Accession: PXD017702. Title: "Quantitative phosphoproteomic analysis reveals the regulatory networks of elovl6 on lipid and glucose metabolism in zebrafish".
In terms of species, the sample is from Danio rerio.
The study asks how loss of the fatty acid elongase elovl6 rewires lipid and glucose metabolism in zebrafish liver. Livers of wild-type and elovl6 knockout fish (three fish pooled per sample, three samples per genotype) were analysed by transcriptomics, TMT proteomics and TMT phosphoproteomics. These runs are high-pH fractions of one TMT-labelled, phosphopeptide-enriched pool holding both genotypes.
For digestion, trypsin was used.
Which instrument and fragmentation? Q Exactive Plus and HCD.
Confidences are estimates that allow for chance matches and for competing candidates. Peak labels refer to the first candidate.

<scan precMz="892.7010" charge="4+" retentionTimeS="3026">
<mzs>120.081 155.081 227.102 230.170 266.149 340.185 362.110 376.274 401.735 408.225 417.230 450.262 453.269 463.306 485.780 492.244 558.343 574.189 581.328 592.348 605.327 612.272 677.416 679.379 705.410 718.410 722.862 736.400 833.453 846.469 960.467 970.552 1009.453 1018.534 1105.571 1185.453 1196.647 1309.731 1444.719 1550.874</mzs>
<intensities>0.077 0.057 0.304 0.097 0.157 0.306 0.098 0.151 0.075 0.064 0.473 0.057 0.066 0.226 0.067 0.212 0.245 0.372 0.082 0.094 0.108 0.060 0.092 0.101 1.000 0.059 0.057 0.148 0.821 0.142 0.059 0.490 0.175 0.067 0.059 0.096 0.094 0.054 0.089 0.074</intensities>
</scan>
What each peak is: 120.081 -> immonium F; 155.081 -> internal PG; 227.102 -> internal PE; 230.170 -> whole tag; 266.149 -> internal PPA; 340.185 -> internal PEL; 362.110 -> internal PPS[+79.9663]; 376.274 -> y1+; 408.225 -> y6-H2O++; 417.230 -> y6++; 453.269 -> internal PELI; 463.306 -> y2+; 492.244 -> internal PPAPE; 558.343 -> b4+; 574.189 -> internal PPS[+79.9663]PD; 581.328 -> internal PELIQ; 592.348 -> y3+; 605.327 -> internal PPAPEL; 612.272 -> internal PNQSGQ; 677.416 -> a5+; 679.379 -> y4+; 705.410 -> b5+; 722.862 -> y12++; 736.400 -> y5+; 833.453 -> y6+; 960.467 -> y17-H3PO4++; 970.552 -> b8+; 1009.453 -> y17++; 1018.534 -> y8+; 1105.571 -> y9+; 1196.647 -> b10+; 1309.731 -> b11+; 1444.719 -> y12+; 1550.874 -> b13+
Best match: [+229.1629]-AGSLFPPAPELIQPPS[+79.9663]PDPNQSGQPGSESK[+229.1629]
Estimated probability: 0.99
Mods: a TMT 6/10/11-plex tag on the N-terminus, phosphorylation on S16 and a TMT 6/10/11-plex tag on K30
Molecular formula: C149[13C]8H246N37[15N]2O53P
Error: +1.4 ppm
Intensity explained: 93%
Backbone bonds with an ion: 15 of 29